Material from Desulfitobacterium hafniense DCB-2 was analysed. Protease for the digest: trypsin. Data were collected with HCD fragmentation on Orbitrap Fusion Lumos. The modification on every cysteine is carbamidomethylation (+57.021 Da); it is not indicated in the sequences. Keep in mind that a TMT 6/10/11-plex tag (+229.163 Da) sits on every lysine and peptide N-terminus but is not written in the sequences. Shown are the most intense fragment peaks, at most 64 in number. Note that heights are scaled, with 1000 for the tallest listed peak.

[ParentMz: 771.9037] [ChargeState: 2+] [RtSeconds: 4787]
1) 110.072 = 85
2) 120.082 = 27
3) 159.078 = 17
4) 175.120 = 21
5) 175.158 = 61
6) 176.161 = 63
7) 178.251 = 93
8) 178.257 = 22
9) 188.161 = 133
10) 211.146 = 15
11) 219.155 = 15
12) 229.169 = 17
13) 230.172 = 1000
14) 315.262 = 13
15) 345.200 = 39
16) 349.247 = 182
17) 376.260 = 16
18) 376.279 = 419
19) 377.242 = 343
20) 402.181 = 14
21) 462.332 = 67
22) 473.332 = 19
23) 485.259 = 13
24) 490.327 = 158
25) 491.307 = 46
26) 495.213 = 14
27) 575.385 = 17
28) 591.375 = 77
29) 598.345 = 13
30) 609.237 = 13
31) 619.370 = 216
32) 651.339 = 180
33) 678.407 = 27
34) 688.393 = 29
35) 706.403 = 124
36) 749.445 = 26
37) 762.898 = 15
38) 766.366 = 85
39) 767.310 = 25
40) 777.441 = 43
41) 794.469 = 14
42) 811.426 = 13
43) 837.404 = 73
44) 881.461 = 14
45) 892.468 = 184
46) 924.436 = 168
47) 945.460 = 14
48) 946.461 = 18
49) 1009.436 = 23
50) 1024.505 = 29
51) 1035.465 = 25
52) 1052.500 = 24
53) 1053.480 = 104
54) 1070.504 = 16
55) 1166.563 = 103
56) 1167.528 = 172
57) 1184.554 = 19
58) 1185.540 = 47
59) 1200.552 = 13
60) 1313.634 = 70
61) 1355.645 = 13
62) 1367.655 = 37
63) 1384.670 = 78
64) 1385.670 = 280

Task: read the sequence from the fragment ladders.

Precursor at m/z 771.9037 and 2+, hence neutral mass 1541.793 Da.

y series, read from the C-terminus, beginning at water plus a proton (19.018):
y1 376.279: +357.261 = K(+229.16)
y2 491.307: +115.028 = D
y3 651.339: +160.032 = C(+57.02)
y4 766.366: +115.027 = D
y5 837.404: +71.038 = A
y6 924.436: +87.032 = S
y7 1053.480: +129.044 = E
y8 1166.563: +113.083 = L/I
Step from the last y ion to MH+: 376.24 = F with the terminal +229.16

b ions in order from the N-terminus, measured from a proton (1.007):
b1 377.242: +376.235 = F with the terminal +229.16
b2 490.327: +113.085 = L/I
b3 619.370: +129.043 = E
b4 706.403: +87.033 = S
b5 777.441: +71.038 = A
b6 892.468: +115.027 = D
b7 1052.500: +160.032 = C(+57.02)
b8 1167.528: +115.028 = D
How far from the last b ion to MH+ minus water? 357.26 = K(+229.16)

The peptide comes out as FLESADCDK, calculated mass 1541.780 Da. These steps cannot tell L from I.

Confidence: 0.99
Peak identities: F immonium at 120.082 | SA internal at 159.078 | tag ion at 230.172 | a1+ at 349.247 | y1+ at 376.279 | b1+ at 377.242 | a2+ at 462.332 | b2+ at 490.327 | y2+ at 491.307 | a3+ at 591.375 | b3+ at 619.370 | y3+ at 651.339 | a4+ at 678.407 | b4-H2O+ at 688.393 | b4+ at 706.403 | a5+ at 749.445 | precursor-H2O++ at 762.898 | y4+ at 766.366 | b5+ at 777.441 | y5+ at 837.404 | b6+ at 892.468 | y6+ at 924.436 | a7+ at 1024.505 | y7-H2O+ at 1035.465 | b7+ at 1052.500 | y7+ at 1053.480 | y8+ at 1166.563 | b8+ at 1167.528